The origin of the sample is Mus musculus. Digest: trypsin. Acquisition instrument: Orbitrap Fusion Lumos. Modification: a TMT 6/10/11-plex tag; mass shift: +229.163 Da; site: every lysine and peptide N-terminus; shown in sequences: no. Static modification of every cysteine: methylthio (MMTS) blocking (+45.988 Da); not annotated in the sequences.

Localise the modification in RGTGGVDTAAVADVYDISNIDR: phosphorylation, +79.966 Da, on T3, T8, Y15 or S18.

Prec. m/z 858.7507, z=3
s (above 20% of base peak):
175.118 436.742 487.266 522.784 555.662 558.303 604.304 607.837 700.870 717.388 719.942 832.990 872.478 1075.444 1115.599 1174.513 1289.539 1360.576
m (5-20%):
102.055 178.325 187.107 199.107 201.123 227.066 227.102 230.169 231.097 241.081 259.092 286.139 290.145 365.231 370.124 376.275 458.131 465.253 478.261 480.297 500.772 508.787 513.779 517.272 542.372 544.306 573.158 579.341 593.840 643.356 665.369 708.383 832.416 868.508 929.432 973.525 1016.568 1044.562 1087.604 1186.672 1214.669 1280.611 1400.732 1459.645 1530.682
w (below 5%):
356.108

It sits on Y15: RGTGGVDTAAVADVY[Phospho]DISNIDR. It is Y15, and not S18, that fits y5 at 604.304, y6 at 717.388 and y7 at 832.416. A modification at Y15 accounts for b9(2+) at 522.784, b10(2+) at 558.303 and b13(2+) at 700.870, whereas one at T8 does not. Localization to Y15 is in line with b7(2+) at 436.742, b9(2+) at 522.784 and b10(2+) at 558.303; localization to T3 is not.

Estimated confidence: firm, 99%
Ions assigned:
175.118 → y1
290.145 → y2
517.272 → y4
604.304 → y5
717.388 → y6
832.416 → y7
1075.444 → y8
1174.513 → y9
1289.539 → y10
1360.576 → y11
1459.645 → y12
1530.682 → y13
872.478 → b7
436.742 → b7(2+)
973.525 → b8
487.266 → b8(2+)
1044.562 → b9
522.784 → b9(2+)
1115.599 → b10
558.303 → b10(2+)
1214.669 → b11
607.837 → b11(2+)
643.356 → b12(2+)
1400.732 → b13
700.870 → b13(2+)
929.432 → b16(2+)
478.261 → b8-H2O(2+)
513.779 → b9-H2O(2+)
1016.568 → a9
1087.604 → a10
1186.672 → a11
201.123 → internal IS
286.139 → internal VAD
458.131 → internal DVY[Phospho]
573.158 → internal DVY[Phospho]D
230.169 → tag ion